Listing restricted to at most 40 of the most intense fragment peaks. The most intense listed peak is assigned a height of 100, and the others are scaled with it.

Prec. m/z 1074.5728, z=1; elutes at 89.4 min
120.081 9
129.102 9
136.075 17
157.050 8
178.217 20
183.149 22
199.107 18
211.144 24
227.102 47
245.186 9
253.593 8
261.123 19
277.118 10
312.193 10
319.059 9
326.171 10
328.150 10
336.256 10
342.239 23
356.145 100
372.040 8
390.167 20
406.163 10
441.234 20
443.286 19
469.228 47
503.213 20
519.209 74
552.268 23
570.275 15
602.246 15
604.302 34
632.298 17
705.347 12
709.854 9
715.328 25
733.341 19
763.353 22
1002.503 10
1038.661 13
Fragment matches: 356.15: internal PEE, 519.21: b4, 469.23: internal PEEI, 604.30: a5, 715.33: b6-H2O, 342.24: y3, 390.17: b3, 441.23: internal EITP, 443.29: y4, 733.34: b6, 261.12: b2, 136.08: Imm-Y, 632.30: b5, 570.28: internal PEEIT, 705.35: a6, 312.19: internal ITP, 245.19: y2
Ranked matches:
1. YPEEITPLL: near certain
Modifications: none | Elemental formula: C51H79N9O16 | Calculated monoisotopic mass: 1073.5645 Da | Share of listed intensity explained: 58% | From protein: Ral GTPase-activating protein subunit alpha-2 (RALGAPA2, Q2PPJ7) | Protein positions: 187-195 | Protein's organism: Homo sapiens | Measured neutral mass: 1073.566 Da | Order taken from the database: Y1-P2

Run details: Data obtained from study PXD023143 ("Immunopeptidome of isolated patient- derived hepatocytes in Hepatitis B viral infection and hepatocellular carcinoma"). Material from Homo sapiens was analysed. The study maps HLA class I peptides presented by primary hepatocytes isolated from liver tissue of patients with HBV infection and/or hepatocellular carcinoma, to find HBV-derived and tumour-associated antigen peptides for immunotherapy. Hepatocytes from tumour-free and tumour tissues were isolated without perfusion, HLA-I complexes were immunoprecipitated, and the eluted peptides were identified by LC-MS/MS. The sample: extract: HLA-I bound peptides (immunoprecipitation). These peptides were analyzed without prior protease digestion. Fragment spectra were generated by HCD and measured on Orbitrap Fusion Lumos.